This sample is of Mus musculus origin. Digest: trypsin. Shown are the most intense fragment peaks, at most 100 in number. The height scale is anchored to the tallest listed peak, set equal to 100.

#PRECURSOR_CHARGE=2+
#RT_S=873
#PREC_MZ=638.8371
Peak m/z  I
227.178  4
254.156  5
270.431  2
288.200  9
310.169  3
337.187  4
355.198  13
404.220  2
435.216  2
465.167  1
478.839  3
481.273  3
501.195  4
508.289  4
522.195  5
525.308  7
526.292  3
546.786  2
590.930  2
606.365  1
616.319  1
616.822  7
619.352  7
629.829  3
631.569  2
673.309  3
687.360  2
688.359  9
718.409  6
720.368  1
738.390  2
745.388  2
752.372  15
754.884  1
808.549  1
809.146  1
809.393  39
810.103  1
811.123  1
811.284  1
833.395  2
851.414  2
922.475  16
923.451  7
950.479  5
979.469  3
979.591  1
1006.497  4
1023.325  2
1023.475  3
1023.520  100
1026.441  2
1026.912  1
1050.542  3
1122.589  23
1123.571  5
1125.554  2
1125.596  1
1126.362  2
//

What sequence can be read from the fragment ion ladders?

The precursor at m/z 638.8371 with charge 2+ has a neutral mass of 1275.660 Da.

y ions: C-terminus first, starting mass water plus a proton (19.018):
y2 288.200: +269.182 = maybe L/I + R; order not shown
y ion 752.372: +464.172 = a gap, not read here
y ion 809.393: +57.021 = G
y ion 922.475: +113.082 = L/I
y ion 1023.520: +101.045 = T
y ion 1122.589: +99.069 = V
MH+ minus the last y ion: 154.08 = P with the terminal +57.02

The b series goes from the N-terminus, and its starting value is a proton (1.007):
b ion 355.198: +354.191 = a gap, not read here
b ion 525.308: +170.110 = maybe A + V, or G + L/I; order not shown
b ion 688.359: +163.051 = Y

The complement of y 288.200 lies 301.12 from b 688.359: maybe D + W; order not shown

Result: [Carbamidomethyl]-PVTLGY{301.12}{269.182}, incomplete where a mass is shown. Each L may be isoleucine.

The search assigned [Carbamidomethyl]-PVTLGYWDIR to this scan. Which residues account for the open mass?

WD weighs 301.106, for the gap of 301.12.
IR weighs 269.185, for the gap of 269.182.
Peptide mass: 1275.661 Da (calculated).

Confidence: good, 90%
Fragment annotation: 288.20 y2, 337.19 b3-H2O, 355.20 b3, 522.20 internal GYWD, 525.31 b5, 629.83 precursor-H2O^2+, 688.36 b6, 752.37 y5, 809.39 y6, 922.48 y7, 1006.50 y8-NH3, 1023.52 y8, 1122.59 y9